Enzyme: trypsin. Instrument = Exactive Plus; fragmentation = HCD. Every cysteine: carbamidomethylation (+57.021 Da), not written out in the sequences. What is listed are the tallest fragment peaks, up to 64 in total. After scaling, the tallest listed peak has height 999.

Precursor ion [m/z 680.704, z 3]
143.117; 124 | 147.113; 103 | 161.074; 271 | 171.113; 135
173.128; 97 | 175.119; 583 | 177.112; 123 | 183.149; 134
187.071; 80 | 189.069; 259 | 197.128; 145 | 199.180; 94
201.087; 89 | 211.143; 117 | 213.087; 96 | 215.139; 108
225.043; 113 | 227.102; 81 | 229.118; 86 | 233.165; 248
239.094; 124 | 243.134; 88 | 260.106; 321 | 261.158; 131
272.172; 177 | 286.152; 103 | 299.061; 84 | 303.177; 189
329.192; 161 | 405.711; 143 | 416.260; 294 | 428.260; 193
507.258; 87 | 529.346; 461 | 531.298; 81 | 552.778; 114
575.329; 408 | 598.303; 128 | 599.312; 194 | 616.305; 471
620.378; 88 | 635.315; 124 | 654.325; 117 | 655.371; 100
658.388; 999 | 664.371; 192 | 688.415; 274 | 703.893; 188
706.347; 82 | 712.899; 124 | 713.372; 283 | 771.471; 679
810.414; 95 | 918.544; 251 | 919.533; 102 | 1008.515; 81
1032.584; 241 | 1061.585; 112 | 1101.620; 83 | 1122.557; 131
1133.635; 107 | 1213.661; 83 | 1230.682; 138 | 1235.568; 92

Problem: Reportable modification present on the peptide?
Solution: Modifications to report: none.

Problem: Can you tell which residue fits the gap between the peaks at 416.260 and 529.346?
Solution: Spacing 113.086 -> leucine or isoleucine (L/I), residue mass 113.084.

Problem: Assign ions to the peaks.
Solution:
161.074 a2
175.119 y1
189.069 b2
213.087 int(DP)
215.139 int(LE-CO)
233.165 int(FL-CO)
243.134 int(LE)
260.106 b3
261.158 int(FL)
286.152 y2-NH3
303.177 y2
405.711 b8²⁺
416.260 y3
507.258 int(PPPTN)
529.346 y4
552.778 b11-H2O²⁺
598.303 b6-H2O
616.305 b6
635.315 b12²⁺
654.325 int(PPPTNF)
655.371 y11-H2O²⁺
658.388 y5
664.371 y11²⁺
703.893 y12-H2O²⁺
712.899 y12²⁺
713.372 b7
771.471 y6
810.414 b8
918.544 y7
1008.515 b10
1032.584 y8
1122.557 b11
1133.635 y9
1213.661 y10-NH3
1230.682 y10

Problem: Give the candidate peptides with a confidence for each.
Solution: GMALKDPPPTNFLEILQR (prob. 99%)

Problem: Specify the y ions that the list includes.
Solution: y1, y2, y3, y4, y5, y6, y7, y8, y9, y10, y11 and y12.

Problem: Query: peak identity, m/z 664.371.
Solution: m/z 664.371 is identified as y11²⁺, representing the last 11 residues (PPTNFLEILQR), charge 2+.